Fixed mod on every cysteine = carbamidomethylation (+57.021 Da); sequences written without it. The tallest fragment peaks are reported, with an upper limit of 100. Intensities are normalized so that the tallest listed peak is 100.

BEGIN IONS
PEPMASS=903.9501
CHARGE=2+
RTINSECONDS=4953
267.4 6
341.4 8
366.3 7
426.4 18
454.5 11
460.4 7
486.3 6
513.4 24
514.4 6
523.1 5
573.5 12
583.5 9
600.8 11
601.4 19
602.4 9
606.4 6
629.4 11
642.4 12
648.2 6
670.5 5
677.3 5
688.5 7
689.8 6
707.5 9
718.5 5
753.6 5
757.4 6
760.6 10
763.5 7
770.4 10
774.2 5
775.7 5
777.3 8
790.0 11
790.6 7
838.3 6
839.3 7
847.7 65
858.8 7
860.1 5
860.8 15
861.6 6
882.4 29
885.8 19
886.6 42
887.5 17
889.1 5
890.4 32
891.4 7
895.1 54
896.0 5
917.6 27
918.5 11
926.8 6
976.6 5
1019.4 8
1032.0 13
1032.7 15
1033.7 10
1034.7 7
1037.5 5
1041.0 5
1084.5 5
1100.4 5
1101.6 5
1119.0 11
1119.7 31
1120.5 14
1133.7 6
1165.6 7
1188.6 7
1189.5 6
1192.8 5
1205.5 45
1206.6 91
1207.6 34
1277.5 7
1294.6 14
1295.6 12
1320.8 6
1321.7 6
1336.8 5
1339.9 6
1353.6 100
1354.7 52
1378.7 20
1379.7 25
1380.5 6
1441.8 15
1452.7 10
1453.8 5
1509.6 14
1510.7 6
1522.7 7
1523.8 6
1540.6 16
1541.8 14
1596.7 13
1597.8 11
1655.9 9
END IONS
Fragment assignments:
mz,ion
267.4,y2 +NK(+6)
366.3,y3 +V
513.4,y4 +F
642.4,y5 +E
770.4,y6 +Q
917.6,y7 +F
1032.7,y8 +D
1119.7,y9 +S
1206.6,y10 +S
1353.6,y11 +F
1452.7,y12 +V
1509.6,y13 +G
1596.7,y14 +S
847.7,y15^2+ +P
454.5,b5
601.4,b6 +F
688.5,b7 +S
890.4,b9 +SD
1037.5,b10 +F
1165.6,b11 +Q
1294.6,b12 +E
1441.8,b13 +F
1540.6,b14 +V
1188.6,y10-H2O
1336.8,y11-NH3
790.0,y14-H2O^2+
583.5,b6-H2O
670.5,b7-H2O
757.4,b8-H2O
1019.4,b10-H2O
1277.5,b12-NH3
1522.7,b14-H2O
426.4,a5
573.5,a6
895.1,precursor-H2O^2+
514.4,y4 isotope
602.4,b6 isotope
891.4,b9 isotope
918.5,y7 isotope
1033.7,y8 isotope
1120.5,y9 isotope
1189.5,y10-H2O isotope
1207.6,y10 isotope
1295.6,b12 isotope
1354.7,y11 isotope
1453.8,y12 isotope
1510.7,y13 isotope
1541.8,b14 isotope
1597.8,y14 isotope
Putative peptide: LPSGVFSSDFQEFVNK(+6), probability 0.99
PTMs: a heavy SILAC label on K16
Formula: C77[13C]6H121N19O26
Precursor error: -4.1 ppm
Intensity explained: 64%
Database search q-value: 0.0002
From protein: Dual specificity mitogen-activated protein kinase kinase 2 (Map2k2, Q63932)

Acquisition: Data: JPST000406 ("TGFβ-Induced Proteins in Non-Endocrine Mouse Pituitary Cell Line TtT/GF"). Sample species: Mus musculus. Sample details: strain: TtT/GF; material: cultured cells; silac mix: vehicle (light) and TGFβ (heavy); fraction: fraction 3. Proteolysis: trypsin. MS instrument: LTQ Orbitrap. Fragment masses are of low resolution, good to about 0.5 m/z.